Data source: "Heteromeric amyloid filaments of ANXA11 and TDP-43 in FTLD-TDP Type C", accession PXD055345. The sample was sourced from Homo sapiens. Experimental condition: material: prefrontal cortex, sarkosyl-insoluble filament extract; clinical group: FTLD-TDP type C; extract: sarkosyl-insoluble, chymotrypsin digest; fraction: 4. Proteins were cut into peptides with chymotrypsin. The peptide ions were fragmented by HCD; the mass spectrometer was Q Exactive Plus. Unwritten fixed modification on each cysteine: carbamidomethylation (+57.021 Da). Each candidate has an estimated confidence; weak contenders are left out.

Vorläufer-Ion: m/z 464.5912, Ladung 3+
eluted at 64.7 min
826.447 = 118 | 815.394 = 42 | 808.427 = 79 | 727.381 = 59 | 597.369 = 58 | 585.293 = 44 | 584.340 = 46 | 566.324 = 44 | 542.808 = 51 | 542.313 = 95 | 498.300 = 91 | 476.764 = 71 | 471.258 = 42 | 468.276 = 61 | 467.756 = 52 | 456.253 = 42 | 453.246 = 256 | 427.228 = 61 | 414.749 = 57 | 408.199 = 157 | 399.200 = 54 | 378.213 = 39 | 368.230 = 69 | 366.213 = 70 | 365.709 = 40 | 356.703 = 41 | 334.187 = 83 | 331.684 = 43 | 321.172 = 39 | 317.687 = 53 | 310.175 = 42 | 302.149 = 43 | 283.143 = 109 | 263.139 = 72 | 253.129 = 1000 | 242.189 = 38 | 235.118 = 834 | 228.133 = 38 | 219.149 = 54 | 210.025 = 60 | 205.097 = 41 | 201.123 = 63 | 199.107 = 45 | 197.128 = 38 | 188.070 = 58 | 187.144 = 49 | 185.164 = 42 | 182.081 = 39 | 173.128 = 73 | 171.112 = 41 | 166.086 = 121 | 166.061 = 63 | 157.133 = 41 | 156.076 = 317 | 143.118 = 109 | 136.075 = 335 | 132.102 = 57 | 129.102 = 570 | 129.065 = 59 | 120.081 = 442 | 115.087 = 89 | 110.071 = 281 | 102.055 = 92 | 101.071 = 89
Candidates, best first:
- GALKGAVDGGLSIPH: almost certain
Error: -3.7 ppm
Matched intensity: 46%
Backbone bonds with an ion: 9 of 14
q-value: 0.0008
Organism: Homo sapiens
Specificity: one end was not made by the enzyme
Ions assigned:
| m/z | ion |
|---|---|
| 101.071 | a2 |
| 110.071 | imm H |
| 129.065 | b2 |
| 156.076 | y1 |
| 228.133 | int(GAV) |
| 235.118 | y2-H2O |
| 253.129 | y2 |
| 331.684 | y7-H2O²⁺ |
| 356.703 | b8²⁺ |
| 366.213 | y3 |
| 453.246 | y4 |
| 498.300 | b6 |
| 566.324 | y5 |
| 597.369 | b7 |
| 808.427 | b10-H2O |
| 826.447 | b10 |